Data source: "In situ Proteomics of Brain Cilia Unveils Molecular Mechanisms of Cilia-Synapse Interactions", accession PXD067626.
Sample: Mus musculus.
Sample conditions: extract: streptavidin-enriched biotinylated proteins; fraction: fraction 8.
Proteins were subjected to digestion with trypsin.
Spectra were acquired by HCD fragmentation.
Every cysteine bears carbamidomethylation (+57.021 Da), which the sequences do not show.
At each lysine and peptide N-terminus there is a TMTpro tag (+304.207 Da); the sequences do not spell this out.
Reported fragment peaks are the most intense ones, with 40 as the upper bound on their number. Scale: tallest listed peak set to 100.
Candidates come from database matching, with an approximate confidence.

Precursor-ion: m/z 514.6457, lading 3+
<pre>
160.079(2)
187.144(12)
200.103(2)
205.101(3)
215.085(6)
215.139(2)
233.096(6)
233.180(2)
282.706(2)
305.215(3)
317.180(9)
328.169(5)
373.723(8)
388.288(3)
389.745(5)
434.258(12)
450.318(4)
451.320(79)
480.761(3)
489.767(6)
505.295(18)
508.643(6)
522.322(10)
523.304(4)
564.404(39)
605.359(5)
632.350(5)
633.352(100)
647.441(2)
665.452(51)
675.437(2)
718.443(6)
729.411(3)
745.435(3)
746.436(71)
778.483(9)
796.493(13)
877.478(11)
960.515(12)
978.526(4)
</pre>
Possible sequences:
- EAQLMTLK, 99%
PTMs: only the fixed ones
Molecular formula: C56[13C]14H122N12[15N]4O19S
Precursor error: +0.6 ppm
Explained intensity: 88%
Bond coverage: 7 of 7
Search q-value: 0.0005
Species: Mus musculus
Precursor neutral mass: 1540.915 Da
Fragment ions: internal-TL-CO (187.144), internal-AQ (200.103), internal-MT-CO (205.101), internal-MT-H2O (215.085), internal-TL (215.139), internal-MT (233.096), y2++ (282.706), cleaved tag (305.215), y4-H2O++ (389.745), b1 (434.258), y1 (451.320), b2 (505.295), p-H2O+++ (508.643), y2 (564.404), a3 (605.359), b3 (633.352), y3-H2O (647.441), y3 (665.452), a4 (718.443), b4-NH3 (729.411), b4 (746.436), y4-H2O (778.483), y4 (796.493), b5 (877.478), b6-H2O (960.515), b6 (978.526)